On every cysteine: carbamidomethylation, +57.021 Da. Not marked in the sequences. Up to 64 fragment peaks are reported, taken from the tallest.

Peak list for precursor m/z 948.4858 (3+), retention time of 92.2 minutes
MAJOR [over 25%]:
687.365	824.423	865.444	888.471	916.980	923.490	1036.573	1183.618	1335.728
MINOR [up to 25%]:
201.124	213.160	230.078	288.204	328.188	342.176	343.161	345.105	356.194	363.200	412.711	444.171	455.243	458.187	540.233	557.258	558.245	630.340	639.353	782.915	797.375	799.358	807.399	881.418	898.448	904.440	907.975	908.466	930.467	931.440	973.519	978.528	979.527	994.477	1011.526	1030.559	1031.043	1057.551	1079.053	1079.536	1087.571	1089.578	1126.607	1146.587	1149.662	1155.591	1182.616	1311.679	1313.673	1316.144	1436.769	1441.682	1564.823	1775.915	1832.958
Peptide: IVDNDLNNIGPNQTGEILVHGPQVMR
P(correct): 99%
Other possibilities: none
PTMs: none
Theoretical neutral mass: 2842.4396 Da
Explained intensity: 62%
Bonds covered: 17 of 25
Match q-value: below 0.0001
Source protein: Luciferin 4-monooxygenase (101747041, A0A8R1WI92)
Species: Bombyx mori
Measured neutral mass: 2842.436 Da
Peak annotations: 213.160 b2 | 230.078 DN internal | 328.188 b3 | 342.176 LNN internal | 343.161 NDL internal | 345.105 DND internal | 412.711 y7++ | 444.171 VDND internal | 458.187 DNDL internal | 540.233 b5-NH3 | 557.258 b5 | 630.340 y5 | 687.365 y6 | 782.915 y14++ | 807.399 y7-NH3 | 824.423 y7 | 888.471 y16++ | 907.975 y17-H2O++ | 908.466 y17-NH3++ | 916.980 y17++ | 923.490 y8 | 973.519 y18++ | 994.477 b9-NH3 | 1011.526 b9 | 1030.559 y19++ | 1036.573 y9 | 1079.053 b20++ | 1087.571 y20++ | 1149.662 y10 | 1316.144 y24++ | 1335.728 y12 | 1436.769 y13 | 1564.823 y14 | 1775.915 y16 | 1832.958 y17
Probable co-eluting peptide: SSM[Oxidation]DM[Oxidation]QGFIPEYLSTR/2 at m/z 947.42, with 363.200 y3 | 865.444 y7 | 978.528 y8 | 1182.616 y10

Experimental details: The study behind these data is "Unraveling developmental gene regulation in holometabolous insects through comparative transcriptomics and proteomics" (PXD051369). The sample was sourced from Bombyx mori. Conditions of this sample: material: whole animal; time: pupa, day 3 post-pupation; stage: pupa. Digested with trypsin. The instrument was Orbitrap Exploris 480, and the fragmentation method was HCD.